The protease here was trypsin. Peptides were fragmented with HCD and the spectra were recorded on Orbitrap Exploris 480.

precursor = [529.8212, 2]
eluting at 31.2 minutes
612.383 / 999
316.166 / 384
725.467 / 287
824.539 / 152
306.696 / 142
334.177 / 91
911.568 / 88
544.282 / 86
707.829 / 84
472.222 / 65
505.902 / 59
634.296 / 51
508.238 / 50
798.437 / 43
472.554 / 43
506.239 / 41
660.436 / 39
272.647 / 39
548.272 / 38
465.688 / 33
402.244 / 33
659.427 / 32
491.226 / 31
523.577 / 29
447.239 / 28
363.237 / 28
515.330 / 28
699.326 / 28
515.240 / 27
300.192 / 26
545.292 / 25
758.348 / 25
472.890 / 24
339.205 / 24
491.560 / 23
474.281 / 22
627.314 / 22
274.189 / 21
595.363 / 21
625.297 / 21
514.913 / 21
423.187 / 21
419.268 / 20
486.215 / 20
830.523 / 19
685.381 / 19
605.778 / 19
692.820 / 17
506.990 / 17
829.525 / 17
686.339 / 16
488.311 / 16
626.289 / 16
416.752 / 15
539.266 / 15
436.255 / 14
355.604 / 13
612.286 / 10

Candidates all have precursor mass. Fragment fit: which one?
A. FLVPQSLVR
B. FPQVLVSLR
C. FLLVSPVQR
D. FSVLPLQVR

Candidate D. The number of matched b and y ions is 2 for A, 1 for B, 2 for C and 10 for D.

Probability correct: 99%
Assigned peaks: 274.19 -> y2, 402.24 -> y3, 515.33 -> y4, 612.38 -> y5, 306.70 -> y5^2, 725.47 -> y6, 363.24 -> y6^2, 824.54 -> y7, 911.57 -> y8, 334.18 -> b3, 316.17 -> b3-H2O, 300.19 -> internal-SVL, 339.21 -> internal-PLQ